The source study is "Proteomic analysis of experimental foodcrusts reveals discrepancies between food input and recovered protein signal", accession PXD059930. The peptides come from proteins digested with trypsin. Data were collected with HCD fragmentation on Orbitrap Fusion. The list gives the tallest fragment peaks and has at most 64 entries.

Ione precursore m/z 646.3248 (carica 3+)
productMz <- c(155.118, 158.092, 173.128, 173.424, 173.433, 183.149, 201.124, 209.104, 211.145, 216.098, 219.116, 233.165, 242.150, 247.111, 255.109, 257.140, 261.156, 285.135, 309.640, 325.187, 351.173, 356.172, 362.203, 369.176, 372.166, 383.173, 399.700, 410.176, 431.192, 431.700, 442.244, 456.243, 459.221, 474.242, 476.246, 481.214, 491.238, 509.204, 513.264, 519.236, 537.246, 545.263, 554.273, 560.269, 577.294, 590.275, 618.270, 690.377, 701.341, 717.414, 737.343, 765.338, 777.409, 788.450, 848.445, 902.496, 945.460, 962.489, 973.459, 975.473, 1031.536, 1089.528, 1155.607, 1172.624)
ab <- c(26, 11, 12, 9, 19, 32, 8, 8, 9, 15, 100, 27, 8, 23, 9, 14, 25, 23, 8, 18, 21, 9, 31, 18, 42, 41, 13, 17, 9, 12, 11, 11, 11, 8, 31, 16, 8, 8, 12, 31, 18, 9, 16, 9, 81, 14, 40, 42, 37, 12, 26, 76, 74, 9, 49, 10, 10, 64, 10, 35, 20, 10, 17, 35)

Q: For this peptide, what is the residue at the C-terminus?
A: Lysine, K.

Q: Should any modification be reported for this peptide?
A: Yes: oxidation on M1.

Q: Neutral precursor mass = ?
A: M = (m/z − 1.00728) × 3 = 1935.953 Da.

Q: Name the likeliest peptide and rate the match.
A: M[Oxidation]VYAHFPINASITNTNK
Confidence in the match: 99%

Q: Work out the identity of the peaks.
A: 219.12 = a2, 577.29 = y5, 765.34 = b6, 777.41 = y7, 962.49 = y9, 848.45 = y8, 690.38 = y6, 372.17 = int YAH, 383.17 = b6 2+, 618.27 = b5, 701.34 = b6-CH4SO, 975.47 = b8, 1172.62 = y11, 183.15 = int PI-CO, 362.20 = y3, 476.25 = y4, 519.24 = int YAHF, 737.34 = a6, 261.16 = y2, 285.14 = int HF, 247.11 = b2, 325.19 = int PIN, 410.18 = b3, 1155.61 = y11-NH3, 554.27 = b5-CH4SO, 481.21 = b4, 216.10 = int TN, 590.28 = a5, 257.14 = int HF-CO, 431.70 = b7 2+, 173.13 = int SI-CO, 459.22 = y4-NH3, 945.46 = y9-NH3, 1089.53 = b9, 545.26 = b9 2+, 356.17 = int AHF, 211.15 = int PI, 560.27 = y5-NH3, 201.12 = int SI, 309.64 = b5 2+, 209.10 = int AH

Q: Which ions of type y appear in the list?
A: y2, y3, y4, y5, y6, y7, y8, y9 and y11.

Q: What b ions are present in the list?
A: b2, b3, b4, b5, b6, b7, b8 and b9.